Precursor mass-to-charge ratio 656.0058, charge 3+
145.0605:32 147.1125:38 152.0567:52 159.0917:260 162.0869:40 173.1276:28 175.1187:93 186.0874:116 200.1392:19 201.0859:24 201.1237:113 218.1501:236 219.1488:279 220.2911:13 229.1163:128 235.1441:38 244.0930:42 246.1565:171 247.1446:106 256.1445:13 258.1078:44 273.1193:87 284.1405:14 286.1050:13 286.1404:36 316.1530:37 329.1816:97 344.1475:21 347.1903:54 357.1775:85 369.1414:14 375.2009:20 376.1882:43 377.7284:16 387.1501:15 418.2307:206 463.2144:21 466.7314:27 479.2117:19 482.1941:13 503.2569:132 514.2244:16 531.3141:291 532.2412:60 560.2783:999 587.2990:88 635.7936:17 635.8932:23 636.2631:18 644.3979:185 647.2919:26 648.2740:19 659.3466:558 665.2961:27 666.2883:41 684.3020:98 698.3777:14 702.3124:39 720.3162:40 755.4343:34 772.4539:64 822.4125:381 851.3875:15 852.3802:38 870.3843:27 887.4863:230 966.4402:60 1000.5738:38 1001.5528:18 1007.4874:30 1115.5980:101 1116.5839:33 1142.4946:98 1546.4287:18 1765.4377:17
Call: FVESSTSIDLDQLLAEAK (confidence 0.99)
Mods: none
Elemental formula: C86H140N20O32
Precursor error: +0.7 ppm
Cleavages seen: 13 of 17
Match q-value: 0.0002
Source protein: Nuclear anchorage protein 1 (anc-1, Q9N4M4)
Labelled peaks:
147.1125: y1+
200.1392: y2-H2O+
201.1237: y2-NH3+
218.1501: y2+
219.1488: a2+
247.1446: b2+
316.1530: int. VES
329.1816: y3-H2O+
344.1475: int. DLD
347.1903: y3+
357.1775: int. LDQ
376.1882: b3+
377.7284: y7-H2O++
418.2307: y4+
463.2144: b4+
531.3141: y5+
532.2412: b5-H2O+
644.3979: y6+
720.3162: b7-H2O+
755.4343: y7-NH3+
772.4539: y7+
887.4863: y8+
966.4402: b9+
1000.5738: y9+
1115.5980: y10+

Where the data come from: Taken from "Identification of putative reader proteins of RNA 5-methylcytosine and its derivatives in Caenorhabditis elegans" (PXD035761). The sample derives from Caenorhabditis elegans. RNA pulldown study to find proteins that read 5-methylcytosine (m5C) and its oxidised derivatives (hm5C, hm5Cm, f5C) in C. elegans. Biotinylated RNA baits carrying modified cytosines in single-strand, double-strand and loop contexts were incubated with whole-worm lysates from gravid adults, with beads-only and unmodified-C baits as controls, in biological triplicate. Experimental condition: material: whole worm lysate, RNA bait pulldown; time: gravid adult; medium: NGM plates with E. coli HB101. Protease for the digest: trypsin. MS instrument: Q Exactive. These are deconvoluted peaks, so an ion of higher charge, the precursor included, can appear at its 1+ m/z.